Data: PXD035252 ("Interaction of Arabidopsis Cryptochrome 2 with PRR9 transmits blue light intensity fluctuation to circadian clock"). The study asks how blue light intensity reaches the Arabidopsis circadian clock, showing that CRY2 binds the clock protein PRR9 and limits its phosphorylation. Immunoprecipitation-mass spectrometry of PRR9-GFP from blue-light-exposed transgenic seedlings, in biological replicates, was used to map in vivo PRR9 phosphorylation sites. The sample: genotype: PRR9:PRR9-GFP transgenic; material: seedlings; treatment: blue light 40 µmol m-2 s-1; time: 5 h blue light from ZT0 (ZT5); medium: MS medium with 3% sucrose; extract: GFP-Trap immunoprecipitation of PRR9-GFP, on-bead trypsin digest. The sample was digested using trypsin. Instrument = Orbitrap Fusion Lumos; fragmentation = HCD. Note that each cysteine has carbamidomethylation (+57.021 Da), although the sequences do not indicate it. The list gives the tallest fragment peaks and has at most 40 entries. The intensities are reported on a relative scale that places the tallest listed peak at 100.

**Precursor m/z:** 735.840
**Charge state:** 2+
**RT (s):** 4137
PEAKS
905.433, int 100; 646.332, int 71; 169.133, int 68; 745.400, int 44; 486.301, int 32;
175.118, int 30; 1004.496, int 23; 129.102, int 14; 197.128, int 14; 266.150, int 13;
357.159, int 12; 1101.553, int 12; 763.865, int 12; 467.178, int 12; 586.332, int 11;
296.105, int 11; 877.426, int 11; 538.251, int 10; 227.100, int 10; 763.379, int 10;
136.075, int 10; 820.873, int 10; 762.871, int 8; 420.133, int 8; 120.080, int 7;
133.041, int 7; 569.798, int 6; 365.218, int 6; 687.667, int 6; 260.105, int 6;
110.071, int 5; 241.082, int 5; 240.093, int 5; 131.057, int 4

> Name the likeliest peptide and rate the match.
[Gln->pyro-Glu]-QEEPVCVCPTLR
Confidence: confident, 99%
Alternative assignments: none found

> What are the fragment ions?
175.118 [y1 +R], 486.301 [y4 +PTL], 646.332 [y5 +C], 745.400 [y6 +V], 905.433 [y7 +C], 1004.496 [y8 +V], 1101.553 [y9 +P], 241.082 [b2 +[Gln->pyro-Glu]-QE], 467.178 [b4 +EP], 169.133 [internal-PV-CO], 197.128 [internal-PV], 227.100 [internal-EP], 260.105 [internal-VC], 357.159 [internal-PVC], 420.133 [internal-CVC], 133.041 [immonium C(cam)]

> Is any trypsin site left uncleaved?
No missed sites.

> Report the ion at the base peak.
That's y7 at m/z 905.433, in other words the last 7 residues (CVCPTLR), charge 1+.